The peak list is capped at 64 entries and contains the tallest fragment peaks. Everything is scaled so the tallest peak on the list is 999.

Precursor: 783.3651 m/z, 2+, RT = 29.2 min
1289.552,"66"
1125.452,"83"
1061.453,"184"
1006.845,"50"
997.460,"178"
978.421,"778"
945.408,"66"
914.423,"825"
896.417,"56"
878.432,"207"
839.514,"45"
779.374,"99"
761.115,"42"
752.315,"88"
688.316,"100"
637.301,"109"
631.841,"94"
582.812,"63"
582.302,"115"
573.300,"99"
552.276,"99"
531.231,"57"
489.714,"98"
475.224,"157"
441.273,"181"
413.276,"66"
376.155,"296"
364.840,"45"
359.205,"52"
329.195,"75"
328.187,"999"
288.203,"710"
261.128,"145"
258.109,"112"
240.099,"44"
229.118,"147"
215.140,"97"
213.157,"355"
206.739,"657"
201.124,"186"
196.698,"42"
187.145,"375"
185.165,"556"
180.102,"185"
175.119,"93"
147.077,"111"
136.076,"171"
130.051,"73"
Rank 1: IVDIM[Oxidation]PEDSM[Oxidation]DLR - very high
Molecular formula: C64H108N16O25S2; Calculated mass: 1564.7113 Da; Bonds covered: 8 of 12; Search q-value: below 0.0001; From protein: DNA-directed RNA polymerase subunit Rpo4 (rpo4, Q8U216); Species: Pyrococcus furiosus; Measured neutral mass: 1564.716 Da; Stretches of unproven order: I1-V2, P6-E7, S9-D11
Marked peaks:
175.119  y1 +R
288.203  y2 +L
637.301  y5 +SM[Oxidation]D
752.315  y6 +D
978.421  y8 +PE
489.714  y8^2
1125.452  y9 +M[Oxidation]
213.157  b2 +IV
328.187  b3 +D
441.273  b4 +I
573.300  y5-CH4SO
914.423  y8-CH4SO
1061.453  y9-CH4SO
185.165  a2
413.276  a4
201.124  internal-DI-CO
229.118  internal-DI
261.128  internal-IM[Oxidation]
376.155  internal-DIM[Oxidation]
475.224  internal-VDIM[Oxidation]

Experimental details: The analysed material came from Pyrococcus furiosus. Experimental condition: material: His-tag affinity eluate from cell lysate; genotype: His-tagged rpoD (RNA polymerase subunit D); treatment: pulldown bait: His-tagged RNA polymerase; time: 12 hours growth; medium: half-strength SME with yeast extract, peptone, pyruvate; setting: 95 °C, anaerobic. Protease: trypsin. Spectrometer: Q Exactive HF.